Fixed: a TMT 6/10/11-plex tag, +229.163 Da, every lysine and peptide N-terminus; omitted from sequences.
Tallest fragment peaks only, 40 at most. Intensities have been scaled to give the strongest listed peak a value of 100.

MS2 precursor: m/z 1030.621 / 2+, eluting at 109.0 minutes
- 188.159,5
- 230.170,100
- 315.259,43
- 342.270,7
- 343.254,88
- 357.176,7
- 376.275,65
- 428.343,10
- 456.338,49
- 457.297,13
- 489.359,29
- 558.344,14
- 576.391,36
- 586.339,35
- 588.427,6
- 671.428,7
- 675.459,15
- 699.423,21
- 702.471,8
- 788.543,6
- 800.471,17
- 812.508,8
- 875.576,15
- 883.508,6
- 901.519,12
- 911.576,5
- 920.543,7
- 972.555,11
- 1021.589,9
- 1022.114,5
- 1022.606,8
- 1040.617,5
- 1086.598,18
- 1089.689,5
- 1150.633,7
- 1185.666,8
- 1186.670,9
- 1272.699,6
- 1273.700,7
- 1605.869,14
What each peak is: 230.17 is whole tag, 315.26 is a(1), 343.25 is b(1), 357.18 is int. NEL, 376.28 is y(1), 457.30 is b(2), 489.36 is y(2), 558.34 is a(3), 576.39 is y(3), 586.34 is b(3), 671.43 is a(4), 675.46 is y(4), 699.42 is b(4), 788.54 is y(5), 800.47 is b(5), 875.58 is y(6), 883.51 is b(6)-H2O, 901.52 is b(6), 972.56 is b(7), 1022.11 is parent-NH3++, 1086.60 is b(8), 1185.67 is b(9), 1186.67 is b(9) isotope, 1272.70 is b(10), 1273.70 is b(10) isotope
Peptide matches:
1) INELTTANVSLVSIK (prob. 99%)
Modifications: only the fixed ones | Calculated mass: 2059.2295 Da | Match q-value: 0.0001 | Protein match: Paramyosin, long form (Prm, P35415) | Protein's organism: Drosophila melanogaster | Order not shown by the fragments: none
Likely interfering peptide: IIPTSAVETSMNVIK, charge 2, m/z 1031.11; its peaks: 456.34 is b(2), 588.43 is y(3), 702.47 is y(4), 812.51 is b(6), 911.58 is b(7), 920.54 is y(6), 1021.59 is y(7), 1040.62 is b(8), 1150.63 is y(8), 1605.87 is y(13)

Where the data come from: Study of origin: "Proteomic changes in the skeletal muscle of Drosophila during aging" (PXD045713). The sample derives from Drosophila melanogaster. The sample: run type: fraction series; strain: w1118; material: thorax (skeletal muscle), male; mixed conditions: age 1 week and 8 weeks; fraction: 6. Cleaved with trypsin. The spectra come from Orbitrap Fusion, and fragmentation was by HCD.